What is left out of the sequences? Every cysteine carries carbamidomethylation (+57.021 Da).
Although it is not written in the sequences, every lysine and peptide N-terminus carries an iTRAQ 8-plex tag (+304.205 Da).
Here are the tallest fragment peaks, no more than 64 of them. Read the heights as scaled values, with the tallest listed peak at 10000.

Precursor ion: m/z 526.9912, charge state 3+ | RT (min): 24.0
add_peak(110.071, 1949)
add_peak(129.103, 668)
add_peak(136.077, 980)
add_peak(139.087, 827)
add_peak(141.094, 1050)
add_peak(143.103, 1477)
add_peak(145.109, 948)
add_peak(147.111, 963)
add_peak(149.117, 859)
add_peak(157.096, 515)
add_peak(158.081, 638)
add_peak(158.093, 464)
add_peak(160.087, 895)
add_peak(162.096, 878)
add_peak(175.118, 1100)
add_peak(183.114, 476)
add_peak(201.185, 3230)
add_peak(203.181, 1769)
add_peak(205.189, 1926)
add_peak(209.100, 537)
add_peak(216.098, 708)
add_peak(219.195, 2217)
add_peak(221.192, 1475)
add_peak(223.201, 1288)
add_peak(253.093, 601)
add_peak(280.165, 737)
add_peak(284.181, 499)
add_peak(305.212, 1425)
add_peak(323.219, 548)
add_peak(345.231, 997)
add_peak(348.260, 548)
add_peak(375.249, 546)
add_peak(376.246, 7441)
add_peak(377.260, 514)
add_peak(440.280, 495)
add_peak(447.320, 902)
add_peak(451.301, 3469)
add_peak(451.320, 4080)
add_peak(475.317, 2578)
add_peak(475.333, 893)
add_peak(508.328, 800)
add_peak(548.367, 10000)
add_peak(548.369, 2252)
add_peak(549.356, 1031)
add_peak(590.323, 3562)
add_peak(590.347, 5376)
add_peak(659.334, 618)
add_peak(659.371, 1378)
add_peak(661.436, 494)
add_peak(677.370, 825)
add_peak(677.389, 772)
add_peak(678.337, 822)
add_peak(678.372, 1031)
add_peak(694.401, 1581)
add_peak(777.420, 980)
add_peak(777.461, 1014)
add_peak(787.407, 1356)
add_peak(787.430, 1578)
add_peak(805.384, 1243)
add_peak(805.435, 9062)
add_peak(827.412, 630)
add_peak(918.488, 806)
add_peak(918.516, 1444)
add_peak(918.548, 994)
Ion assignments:
451.320 y(1) +K
548.369 y(2) +P
376.246 b(1) +A
475.317 b(2) +V
590.347 b(3) +D
677.370 b(4) +S
805.435 b(5) +Q
918.516 b(6) +I
659.371 b(4)-H2O
787.430 b(5)-H2O
348.260 a(1)
447.320 a(2)
305.212 tag ion
Top candidate: AVDSQILPK - 99%
Chemical formula: C57[13C]14H123N17[15N]2O20; Monoisotopic mass: 1577.9602 Da; Explained intensity: 37%; Backbone bonds with an ion: 8 of 8; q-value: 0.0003; Protein: 60S ribosomal protein L6 (A0ABI7Y2M1); Location: 277-285; Measured neutral mass: 1577.952 Da; Residues the ladder does not order: none

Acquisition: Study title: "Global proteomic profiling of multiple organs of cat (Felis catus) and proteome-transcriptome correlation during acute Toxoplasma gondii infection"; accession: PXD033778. In terms of species, the sample is from Felis catus. Sample conditions: time: 7 days post-infection. The protein sample was treated with trypsin for digestion. Acquisition was done on TripleTOF 5600.